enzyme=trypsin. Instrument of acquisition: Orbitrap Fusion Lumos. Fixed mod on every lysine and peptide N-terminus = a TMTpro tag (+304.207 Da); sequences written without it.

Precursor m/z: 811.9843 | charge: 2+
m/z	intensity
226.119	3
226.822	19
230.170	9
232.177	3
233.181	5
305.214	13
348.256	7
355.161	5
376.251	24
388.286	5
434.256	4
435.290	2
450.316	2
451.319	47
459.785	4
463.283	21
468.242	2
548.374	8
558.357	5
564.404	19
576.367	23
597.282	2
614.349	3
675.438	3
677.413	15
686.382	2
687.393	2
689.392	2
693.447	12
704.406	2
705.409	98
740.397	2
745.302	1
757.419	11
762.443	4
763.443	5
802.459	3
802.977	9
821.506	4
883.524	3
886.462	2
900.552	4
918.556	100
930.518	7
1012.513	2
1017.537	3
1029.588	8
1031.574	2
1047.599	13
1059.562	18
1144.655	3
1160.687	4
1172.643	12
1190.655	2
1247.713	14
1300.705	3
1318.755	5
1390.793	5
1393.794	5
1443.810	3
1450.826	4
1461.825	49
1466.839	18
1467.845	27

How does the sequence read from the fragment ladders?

With m/z 811.9843 and charge 2+, the precursor has a neutral mass of 1621.954 Da.

y ions, from the C-terminus, starting at water plus a proton (19.018):
y1 451.319: +432.301 = K(+304.21)
y2 564.404: +113.085 = L/I
y3 693.447: +129.043 = E
y4 821.506: +128.059 = Q
y5 918.556: +97.050 = P
y6 1047.599: +129.043 = E
y7 1160.687: +113.088 = L/I
y8 1247.713: +87.026 = S
End of the y ladder to MH+: 375.25 = A with the terminal +304.21

Beginning at a proton (1.007), read the b ions from the N-terminus:
b1 376.251: +375.244 = A with the terminal +304.21
b2 463.283: +87.032 = S
b3 576.367: +113.084 = L/I
b4 705.409: +129.042 = E
b5 802.459: +97.050 = P
b6 930.518: +128.059 = Q
b7 1059.562: +129.044 = E
b8 1172.643: +113.081 = L/I
Whole peptide (MH+, less water) minus the last b ion: 432.31 = K(+304.21)

Answer: the peptide is ASLEPQELK, with calculated mass 1621.954 Da. The mass differences alone cannot distinguish L from I.

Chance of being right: 0.99
Interpreted peaks:
ion	m/z
y5	918.556
b4	705.409
y1	451.319
b1	376.251
b3	576.367
b2	463.283
y2	564.404
b7	1059.562
a4	677.413
y8	1247.713
y6	1047.599
tag ion	305.214
b8	1172.643
y3	693.447
precursor-18^2	802.977
y6-18	1029.588
a3	548.374
a1	348.256
b6	930.518
b3-18	558.357
internal-EPQ	355.161
y7	1160.687
y4	821.506
y5-18	900.552
y5^2	459.785
b5	802.459
internal-PQ	226.119
a8	1144.655
y3-18	675.438
internal-LEPQ	468.242
b4-18	687.393
a7	1031.574
a2	435.290